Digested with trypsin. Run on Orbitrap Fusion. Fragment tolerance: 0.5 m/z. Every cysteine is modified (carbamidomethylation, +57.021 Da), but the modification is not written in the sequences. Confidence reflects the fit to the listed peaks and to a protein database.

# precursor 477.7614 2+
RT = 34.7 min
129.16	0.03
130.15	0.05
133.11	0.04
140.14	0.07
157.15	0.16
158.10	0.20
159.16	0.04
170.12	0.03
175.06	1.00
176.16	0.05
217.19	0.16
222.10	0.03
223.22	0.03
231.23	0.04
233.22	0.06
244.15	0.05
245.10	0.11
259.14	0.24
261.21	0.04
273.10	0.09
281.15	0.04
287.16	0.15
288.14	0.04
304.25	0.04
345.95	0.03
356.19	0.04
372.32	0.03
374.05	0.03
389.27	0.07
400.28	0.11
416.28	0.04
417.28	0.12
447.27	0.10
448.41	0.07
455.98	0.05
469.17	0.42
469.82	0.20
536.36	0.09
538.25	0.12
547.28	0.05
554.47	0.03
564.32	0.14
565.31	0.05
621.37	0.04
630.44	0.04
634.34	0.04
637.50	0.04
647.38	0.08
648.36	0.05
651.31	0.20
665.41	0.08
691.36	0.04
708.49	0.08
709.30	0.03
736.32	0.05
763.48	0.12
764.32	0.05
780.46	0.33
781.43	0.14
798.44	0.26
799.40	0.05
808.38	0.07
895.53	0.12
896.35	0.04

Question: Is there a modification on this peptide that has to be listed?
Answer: No.

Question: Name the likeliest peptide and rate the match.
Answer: RFIFTDR
Assignment confidence: 99%

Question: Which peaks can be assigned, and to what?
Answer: a1 = 129.16, y1-H2O = 157.15, y1-NH3 = 158.10, y1 = 175.06, y2-NH3 = 273.10, b2-NH3 = 287.16, b2 = 304.25, a3 = 389.27, b3-NH3 = 400.28, b3 = 417.28, precursor-H2O(2+) = 469.17, a4 = 536.36, y4 = 538.25, b4-NH3 = 547.28, b4 = 564.32, b4+i = 565.31, y5-NH3 = 634.34, b5-H2O = 647.38, y5 = 651.31, b5 = 665.41, b6-NH3 = 763.48, b6-NH3+i = 764.32, b6 = 780.46, y6 = 798.44, y6+i = 799.40

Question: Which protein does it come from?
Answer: Small ribosomal subunit protein uS2 (rpsB, A0QVB8), residues 29 to 35.

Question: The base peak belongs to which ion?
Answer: m/z 175.06 represents y1, namely the last residue (R), charge 1+.